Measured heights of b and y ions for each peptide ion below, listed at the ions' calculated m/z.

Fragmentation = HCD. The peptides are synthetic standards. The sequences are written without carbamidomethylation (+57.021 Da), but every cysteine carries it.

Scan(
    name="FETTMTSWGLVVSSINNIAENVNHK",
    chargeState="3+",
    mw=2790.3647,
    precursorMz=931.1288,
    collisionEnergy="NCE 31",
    m_z=np.array([147.113, 277.118, 284.172, 378.166, 398.215, 479.214, 497.283, 576.791, 610.254, 611.326, 676.849, 711.302, 720.365, 740.369, 769.900, 811.406, 819.434, 875.976, 904.487, 924.490, 984.413, 997.526, 1038.533, 1041.042, 1091.566, 1152.576, 1157.086, 1207.610, 1253.587, 1258.134, 1265.660, 1352.692, 1439.724, 1538.792, 1637.861, 1807.966]),
    I=np.array([5, 100, 11, 26, 20, 8, 7, 6, 5, 22, 6, 3, 13, 21, 16, 65, 13, 7, 31, 15, 2, 24, 16, 18, 29, 36, 14, 9, 3, 13, 14, 22, 49, 34, 12, 3]),
    assignment=["y1", "b2", "y2", "b3", "y3", "b4", "y4", "y10²⁺", "b5", "y5", "y12²⁺", "b6", "y13²⁺", "y6", "y14²⁺", "y7", "y15²⁺", "y16²⁺", "y17²⁺", "y8", "b8", "y18²⁺", "y9", "y19²⁺", "y20²⁺", "y10", "y21²⁺", "y22²⁺", "b11", "y23²⁺", "y11", "y12", "y13", "y14", "y15", "y17"]
)

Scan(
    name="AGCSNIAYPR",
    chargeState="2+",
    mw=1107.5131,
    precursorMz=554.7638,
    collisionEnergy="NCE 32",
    m_z=np.array([129.066, 175.119, 272.172, 289.096, 376.129, 435.235, 490.171, 490.735, 506.272, 519.245, 603.255, 619.356, 674.293, 733.399, 820.431, 837.356, 980.462, 1037.483]),
    I=np.array([6, 10, 57, 18, 2, 39, 5, 6, 100, 1, 6, 38, 2, 38, 56, 1, 6, 3]),
    assignment=["b2", "y1", "y2", "b3", "b4", "y3", "b5", "y8²⁺", "y4", "y9²⁺", "b6", "y5", "b7", "y6", "y7", "b8", "y8", "y9"]
)

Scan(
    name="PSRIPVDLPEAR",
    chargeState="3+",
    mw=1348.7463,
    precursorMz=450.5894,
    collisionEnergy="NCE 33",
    m_z=np.array([175.119, 185.092, 227.642, 236.629, 246.156, 276.169, 325.703, 341.193, 375.199, 383.216, 448.745, 454.277, 472.251, 585.336, 626.854, 650.398, 700.362, 765.425, 878.509]),
    I=np.array([13, 30, 6, 41, 30, 25, 7, 7, 16, 58, 2, 22, 100, 22, 19, 5, 31, 78, 8]),
    assignment=["y1", "b2", "b4²⁺", "y4²⁺", "y2", "b5²⁺", "b6²⁺", "b3", "y3", "b7²⁺", "y8²⁺", "b4", "y4", "y5", "y11²⁺", "b6", "y6", "b7", "b8"]
)

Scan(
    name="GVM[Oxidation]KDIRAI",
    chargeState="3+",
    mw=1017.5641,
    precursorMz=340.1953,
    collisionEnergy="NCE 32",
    m_z=np.array([132.102, 157.097, 203.139, 304.133, 358.227, 359.240, 431.744, 472.324, 547.254, 587.351, 715.446]),
    I=np.array([7, 15, 4, 2, 7, 45, 16, 100, 2, 89, 21]),
    assignment=["y1", "b2", "y2", "b3", "y6²⁺", "y3", "y7²⁺", "y4", "b5", "y5", "y6"]
)

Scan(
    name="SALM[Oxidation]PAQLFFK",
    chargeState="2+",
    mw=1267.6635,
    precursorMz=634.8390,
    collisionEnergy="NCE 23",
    m_z=np.array([147.113, 159.076, 272.160, 294.181, 419.196, 425.745, 441.250, 499.262, 516.249, 554.334, 555.804, 587.286, 591.323, 682.392, 715.344, 753.429, 828.428, 850.482, 975.497, 997.518, 1110.602, 1122.565]),
    I=np.array([3, 5, 32, 5, 52, 2, 4, 23, 1, 3, 28, 1, 2, 2, 1, 2, 2, 100, 2, 15, 2, 1]),
    assignment=["y1", "b2", "b3", "y2", "b4", "y7²⁺", "y3", "y8²⁺", "b5", "y4", "y9²⁺", "b6", "y10²⁺", "y5", "b7", "y6", "b8", "y7", "b9", "y8", "y9", "b10"]
)

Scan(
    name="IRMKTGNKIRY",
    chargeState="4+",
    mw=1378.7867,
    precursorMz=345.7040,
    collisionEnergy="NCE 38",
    m_z=np.array([135.600, 182.081, 270.192, 290.184, 315.691, 327.194, 338.182, 344.202, 347.206, 348.211, 375.716, 401.224, 401.233, 422.908, 451.266, 465.271, 490.288, 529.328, 579.361, 630.376, 687.397, 693.404, 750.426, 801.440, 851.473]),
    I=np.array([1, 5, 61, 4, 6, 3, 88, 3, 4, 1, 7, 15, 15, 2, 100, 1, 2, 20, 28, 1, 8, 11, 14, 3, 6]),
    assignment=["b2²⁺", "y1", "b2", "y4²⁺", "b5²⁺", "y8³⁺", "y2", "b6²⁺", "y5²⁺", "b9³⁺", "y6²⁺", "b7²⁺", "b3", "y10³⁺", "y3", "b8²⁺", "y8²⁺", "b4", "y4", "b5", "b6", "y5", "y6", "b7", "y7"]
)

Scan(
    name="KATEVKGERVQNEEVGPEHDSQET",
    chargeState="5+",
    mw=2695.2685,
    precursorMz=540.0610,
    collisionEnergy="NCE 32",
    m_z=np.array([120.066, 200.139, 249.108, 301.187, 409.567, 423.167, 430.230, 447.581, 490.595, 500.283, 529.298, 533.609, 549.817, 566.632, 585.639, 613.846, 657.393, 670.868, 706.691, 735.389, 745.033, 774.044, 799.910, 816.730, 849.444, 877.955, 991.003]),
    I=np.array([100, 4, 3, 2, 1, 1, 9, 5, 34, 2, 8, 59, 2, 5, 4, 6, 3, 9, 3, 20, 13, 21, 58, 9, 8, 6, 3]),
    assignment=["y1", "b2", "y2", "b3", "b11³⁺", "y7²⁺", "b4", "b12³⁺", "b13³⁺", "b9²⁺", "b5", "b14³⁺", "b10²⁺", "b15³⁺", "b16³⁺", "b11²⁺", "b6", "b12²⁺", "b19³⁺", "b13²⁺", "b20³⁺", "b21³⁺", "b14²⁺", "b22³⁺", "b15²⁺", "b16²⁺", "b18²⁺"]
)

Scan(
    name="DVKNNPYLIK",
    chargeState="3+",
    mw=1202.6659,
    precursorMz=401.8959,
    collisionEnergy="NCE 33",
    m_z=np.array([147.113, 187.144, 215.103, 260.197, 317.202, 343.198, 373.281, 457.241, 495.293, 536.344, 633.397]),
    I=np.array([100, 11, 7, 51, 29, 5, 38, 37, 4, 33, 32]),
    assignment=["y1", "y3²⁺", "b2", "y2", "y5²⁺", "b3", "y3", "b4", "y8²⁺", "y4", "y5"]
)

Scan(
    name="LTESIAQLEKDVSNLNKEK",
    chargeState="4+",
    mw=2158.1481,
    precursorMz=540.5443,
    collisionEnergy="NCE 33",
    m_z=np.array([147.113, 215.139, 276.155, 344.182, 404.250, 416.730, 431.214, 466.264, 518.293, 523.777, 539.293, 576.988, 587.825, 605.999, 631.377, 649.013, 652.346, 682.695, 708.888, 745.420, 772.918, 808.436, 832.452, 856.477, 864.978, 908.494, 931.521, 973.015, 1046.548]),
    I=np.array([17, 42, 6, 3, 5, 8, 5, 14, 17, 5, 19, 6, 17, 15, 13, 7, 14, 6, 40, 14, 28, 100, 23, 8, 21, 64, 6, 9, 9]),
    assignment=["y1", "b2", "y2", "b3", "y3", "y7²⁺", "b4", "y8²⁺", "y4", "y9²⁺", "y14³⁺", "y15³⁺", "y10²⁺", "y16³⁺", "y5", "y17³⁺", "y11²⁺", "y18³⁺", "y12²⁺", "y6", "y13²⁺", "y14²⁺", "y7", "b8", "y15²⁺", "y16²⁺", "y8", "y17²⁺", "y9"]
)